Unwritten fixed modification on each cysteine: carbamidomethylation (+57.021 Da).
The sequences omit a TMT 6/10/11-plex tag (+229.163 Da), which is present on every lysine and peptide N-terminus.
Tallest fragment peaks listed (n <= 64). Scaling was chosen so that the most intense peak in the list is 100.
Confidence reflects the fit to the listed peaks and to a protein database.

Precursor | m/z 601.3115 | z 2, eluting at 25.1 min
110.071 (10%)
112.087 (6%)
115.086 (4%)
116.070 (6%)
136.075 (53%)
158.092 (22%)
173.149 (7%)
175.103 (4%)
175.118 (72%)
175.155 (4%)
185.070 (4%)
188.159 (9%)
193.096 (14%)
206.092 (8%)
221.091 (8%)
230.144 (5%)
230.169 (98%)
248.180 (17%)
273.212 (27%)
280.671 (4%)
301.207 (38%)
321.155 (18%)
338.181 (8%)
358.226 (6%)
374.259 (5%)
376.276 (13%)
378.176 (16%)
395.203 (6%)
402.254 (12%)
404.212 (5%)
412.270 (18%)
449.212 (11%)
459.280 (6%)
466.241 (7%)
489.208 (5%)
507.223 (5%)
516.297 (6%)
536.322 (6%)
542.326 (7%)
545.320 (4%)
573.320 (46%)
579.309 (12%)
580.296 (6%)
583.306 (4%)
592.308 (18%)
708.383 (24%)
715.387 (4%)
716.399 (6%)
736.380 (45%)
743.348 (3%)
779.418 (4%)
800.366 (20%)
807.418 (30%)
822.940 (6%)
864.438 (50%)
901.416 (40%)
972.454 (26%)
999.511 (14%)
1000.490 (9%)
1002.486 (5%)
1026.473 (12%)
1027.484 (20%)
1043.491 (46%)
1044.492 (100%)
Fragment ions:
y1 +R: 175.118
y2 +Y: 338.181
y3 +G: 395.203
y4 +A: 466.241
y7 +GGY: 743.348
y8 +G: 800.366
y9 +T: 901.416
b1 +A: 301.207
b2 +T: 402.254
b3 +G: 459.280
b4 +G: 516.297
b5 +G: 573.320
b6 +Y: 736.380
b7 +A: 807.418
b8 +G: 864.438
y1-NH3: 158.092
y2-NH3: 321.155
y3-NH3: 378.176
y4-NH3: 449.212
a1: 273.212
a2: 374.259
a5: 545.320
a6: 708.383
a7: 779.418
precursor-H2O(2+): 592.308
int GY-CO: 193.096
int GY: 221.091
immonium R-NH3: 112.087
immonium Y: 136.075
whole tag: 230.169
Plausible peptides:
#1 ATGGGYAGYR (confident, 99%)
Mods: only the fixed ones; Molecular formula: C50[13C]4H81N14[15N]O16; Theoretical neutral mass: 1200.6090 Da; Bonds covered: 9 of 9; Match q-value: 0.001; Protein match: Phosphatidylserine decarboxylase proenzyme, mitochondrial (Pisd, Q8BSF4); Location: 69-78; Taxon: Mus musculus; Specificity: one end was not made by the enzyme; Residues the ladder does not order: none

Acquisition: Organisms in this study: Homo sapiens and Mus musculus. Lysis, reduction/alkylation, SP3 trypsin digestion, TMT isobaric labelling, pooling, offline high pH reversed-phase fractionation; nanoLC C18 with DDA on Orbitrap Fusion Lumos, positive mode. Sample details: method: TMT isobaric labelling, high pH reversed-phase fractionation, nanoLC-MS/MS DDA; fraction: fraction 7. The peptides result from digestion with trypsin. Fragment ions were generated by HCD.